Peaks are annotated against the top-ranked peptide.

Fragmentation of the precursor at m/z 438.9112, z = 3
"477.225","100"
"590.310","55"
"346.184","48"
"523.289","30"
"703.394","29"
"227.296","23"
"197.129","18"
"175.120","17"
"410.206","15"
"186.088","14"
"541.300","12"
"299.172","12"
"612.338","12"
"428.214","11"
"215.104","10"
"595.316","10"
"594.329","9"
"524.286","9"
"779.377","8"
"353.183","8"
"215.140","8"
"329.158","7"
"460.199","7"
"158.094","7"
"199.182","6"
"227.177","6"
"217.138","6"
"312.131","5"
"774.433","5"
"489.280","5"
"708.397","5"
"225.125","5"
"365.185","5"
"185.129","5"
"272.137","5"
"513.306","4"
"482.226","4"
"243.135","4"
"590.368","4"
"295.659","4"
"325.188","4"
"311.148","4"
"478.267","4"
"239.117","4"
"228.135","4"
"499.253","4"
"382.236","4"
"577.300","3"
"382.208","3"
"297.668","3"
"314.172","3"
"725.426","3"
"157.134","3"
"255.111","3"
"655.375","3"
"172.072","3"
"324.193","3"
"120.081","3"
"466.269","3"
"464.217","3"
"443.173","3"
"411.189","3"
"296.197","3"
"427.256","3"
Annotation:
* 175.120 = y1 +R
* 346.184 = y3 +GN
* 477.225 = y4 +M
* 239.117 = y4(2+)
* 590.310 = y5 +I
* 295.659 = y5(2+)
* 703.394 = y6 +L
* 774.433 = y7 +A
* 243.135 = b2 +EL
* 314.172 = b3 +A
* 428.214 = b4 +N
* 541.300 = b5 +L
* 612.338 = b6 +A
* 725.426 = b7 +L
* 158.094 = y1-NH3
* 272.137 = y2-NH3
* 329.158 = y3-NH3
* 460.199 = y4-NH3
* 225.125 = b2-H2O
* 410.206 = b4-H2O
* 411.189 = b4-NH3
* 523.289 = b5-H2O
* 594.329 = b6-H2O
* 595.316 = b6-NH3
* 708.397 = b7-NH3
* 215.140 = a2
* 513.306 = a5
* 157.134 = int(LA-CO)
* 172.072 = int(GN)
* 185.129 = int(LA)
* 186.088 = int(AN)
* 199.182 = int(LI-CO)
* 227.177 = int(LI)
* 228.135 = int(NL)
* 299.172 = int(LAN)
Top hit: ELANLALIMGNR
Match confidence: 99%
PTMs: none
Monoisotopic mass: 1313.7126 Da
Precursor error: -0.6 ppm
Source protein: Sucrose-phosphate synthase 1 (SPS1, Q94BT0)
Protein's organism: Arabidopsis thaliana

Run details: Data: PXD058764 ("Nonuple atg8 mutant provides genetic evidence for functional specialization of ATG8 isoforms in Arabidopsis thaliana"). Taxon: Arabidopsis thaliana. Sample details: strain: Col-0; material: seedlings, 7-day-old; extract: streptavidin pull-down of biotinylated proteins, on-bead trypsin digest. Protease used: trypsin. Fragmentation was carried out by HCD, with Orbitrap Exploris 480 as the instrument.